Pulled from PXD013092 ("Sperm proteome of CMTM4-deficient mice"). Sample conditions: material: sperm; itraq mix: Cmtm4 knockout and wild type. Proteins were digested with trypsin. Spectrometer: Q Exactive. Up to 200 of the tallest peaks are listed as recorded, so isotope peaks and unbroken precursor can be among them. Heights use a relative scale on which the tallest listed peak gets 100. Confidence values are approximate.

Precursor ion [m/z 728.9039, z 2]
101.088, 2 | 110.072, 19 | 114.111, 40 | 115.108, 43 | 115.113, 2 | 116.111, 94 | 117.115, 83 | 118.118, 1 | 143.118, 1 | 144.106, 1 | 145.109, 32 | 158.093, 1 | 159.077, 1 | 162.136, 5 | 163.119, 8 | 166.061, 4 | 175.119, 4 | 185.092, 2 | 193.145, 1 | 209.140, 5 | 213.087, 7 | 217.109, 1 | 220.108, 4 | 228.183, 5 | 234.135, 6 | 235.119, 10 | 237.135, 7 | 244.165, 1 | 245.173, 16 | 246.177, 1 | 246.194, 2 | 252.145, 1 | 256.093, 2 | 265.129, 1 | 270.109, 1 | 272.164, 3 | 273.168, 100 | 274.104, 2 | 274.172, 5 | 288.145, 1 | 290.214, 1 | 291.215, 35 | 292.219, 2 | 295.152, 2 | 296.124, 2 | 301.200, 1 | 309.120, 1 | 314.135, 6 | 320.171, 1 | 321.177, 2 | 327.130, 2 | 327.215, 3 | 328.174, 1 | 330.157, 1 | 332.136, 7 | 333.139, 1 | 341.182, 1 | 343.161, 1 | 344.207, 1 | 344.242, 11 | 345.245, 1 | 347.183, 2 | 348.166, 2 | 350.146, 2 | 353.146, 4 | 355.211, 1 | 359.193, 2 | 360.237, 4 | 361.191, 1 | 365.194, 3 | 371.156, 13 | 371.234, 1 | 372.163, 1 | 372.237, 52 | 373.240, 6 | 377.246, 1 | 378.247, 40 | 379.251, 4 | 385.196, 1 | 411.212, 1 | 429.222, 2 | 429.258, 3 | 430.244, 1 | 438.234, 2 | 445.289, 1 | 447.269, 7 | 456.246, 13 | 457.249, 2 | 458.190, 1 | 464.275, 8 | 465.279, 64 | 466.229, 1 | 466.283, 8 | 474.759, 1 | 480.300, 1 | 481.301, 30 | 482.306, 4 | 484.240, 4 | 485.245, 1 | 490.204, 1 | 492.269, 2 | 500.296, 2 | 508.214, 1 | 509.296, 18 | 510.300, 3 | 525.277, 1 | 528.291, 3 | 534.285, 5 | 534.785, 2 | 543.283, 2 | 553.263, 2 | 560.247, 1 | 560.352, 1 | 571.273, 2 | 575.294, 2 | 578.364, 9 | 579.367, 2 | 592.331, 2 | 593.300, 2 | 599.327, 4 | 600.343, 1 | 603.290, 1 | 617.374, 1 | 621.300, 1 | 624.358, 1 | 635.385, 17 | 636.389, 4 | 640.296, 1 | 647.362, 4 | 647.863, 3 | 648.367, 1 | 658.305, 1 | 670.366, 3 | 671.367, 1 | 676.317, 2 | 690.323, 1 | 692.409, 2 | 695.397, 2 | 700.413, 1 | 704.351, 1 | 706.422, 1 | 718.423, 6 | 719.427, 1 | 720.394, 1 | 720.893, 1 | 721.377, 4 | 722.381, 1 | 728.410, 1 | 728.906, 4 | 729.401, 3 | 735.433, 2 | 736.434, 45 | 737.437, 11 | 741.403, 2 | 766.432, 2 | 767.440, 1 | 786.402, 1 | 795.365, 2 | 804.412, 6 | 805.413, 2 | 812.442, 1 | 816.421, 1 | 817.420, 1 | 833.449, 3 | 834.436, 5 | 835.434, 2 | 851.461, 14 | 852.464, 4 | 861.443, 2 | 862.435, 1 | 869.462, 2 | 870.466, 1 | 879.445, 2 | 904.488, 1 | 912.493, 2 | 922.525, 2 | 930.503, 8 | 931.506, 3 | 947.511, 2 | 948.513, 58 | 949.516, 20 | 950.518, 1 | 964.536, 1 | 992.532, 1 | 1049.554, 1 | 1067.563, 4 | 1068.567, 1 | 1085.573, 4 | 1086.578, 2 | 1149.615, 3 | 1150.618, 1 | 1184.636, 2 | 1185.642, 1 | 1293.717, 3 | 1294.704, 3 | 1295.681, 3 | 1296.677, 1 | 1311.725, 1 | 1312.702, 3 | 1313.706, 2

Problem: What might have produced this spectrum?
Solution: [iTRAQ4plex]-QVHPDTGISSK[iTRAQ4plex]
Reliability: 0.99

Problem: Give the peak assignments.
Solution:
Imm-H	110.072
reporter	114.111
reporter	115.108
reporter	115.113
reporter	116.111
reporter	117.115
reporter isotope	118.118
whole tag	145.109
int TG	159.077
int PD-CO	185.092
int VH-CO	209.140
int PD	213.087
int HP	235.119
int VH	237.135
a1	245.173
a1 isotope	246.177
int DTG-H2O	256.093
b1	273.168
int DTG	274.104
b1 isotope	274.172
y1	291.215
y1 isotope	292.219
int PDT-H2O	296.124
int PDT	314.135
a2	344.242
a2 isotope	345.245
int HPD	350.146
b2-NH3	355.211
int TGIS	359.193
y2-H2O	360.237
b5²⁺	361.191
int PDTG	371.156
int PDTG isotope	372.163
b2	372.237
b2 isotope	373.240
y2	378.247
y2 isotope	379.251
y3-H2O	447.269
y3	465.279
y3 isotope	466.283
y8²⁺	474.759
a3	481.301
a3 isotope	482.306
int PDTGI	484.240
int PDTGI isotope	485.245
b3-NH3	492.269
b3	509.296
b3 isotope	510.300
y9-H2O²⁺	534.285
y9-H2O²⁺ isotope	534.785
y4-H2O	560.352
int PDTGIS	571.273
y4	578.364
y4 isotope	579.367
y5-H2O	617.374
y5	635.385
y5 isotope	636.389
b5-NH3	704.351
y6-H2O	718.423
y6-H2O isotope	719.427
prec-NH3²⁺	720.394
prec-NH3²⁺ isotope	720.893
b5	721.377
b5 isotope	722.381
prec²⁺	728.906
prec²⁺ isotope	729.401
y6	736.434
y6 isotope	737.437
b6-H2O	804.412
b6-H2O isotope	805.413
y7-H2O	833.449
y7-NH3	834.436
y7-NH3 isotope	835.434
y7	851.461
y7 isotope	852.464
b7	879.445
y8-H2O	930.503
y8-H2O isotope	931.506
y8	948.513
y8 isotope	949.516
y8 2nd isotope	950.518
a8	964.536
b8	992.532
y9-H2O	1067.563
y9-H2O isotope	1068.567
y9	1085.573
y9 isotope	1086.578
y10	1184.636
y10 isotope	1185.642

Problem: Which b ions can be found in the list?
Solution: b1, b2, b3, b5, b7 and b8.

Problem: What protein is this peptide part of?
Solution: H2B.U histone 2 (H2bu2, Q9D2U9), residues 48 to 58; number of other genes with the same peptide: 15.

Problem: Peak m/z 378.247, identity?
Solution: m/z 378.247 = y2; the last 2 residues (SK), charge 1+.

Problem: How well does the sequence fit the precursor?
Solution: Theory gives m/z 728.9035; the error is then +0.5 ppm.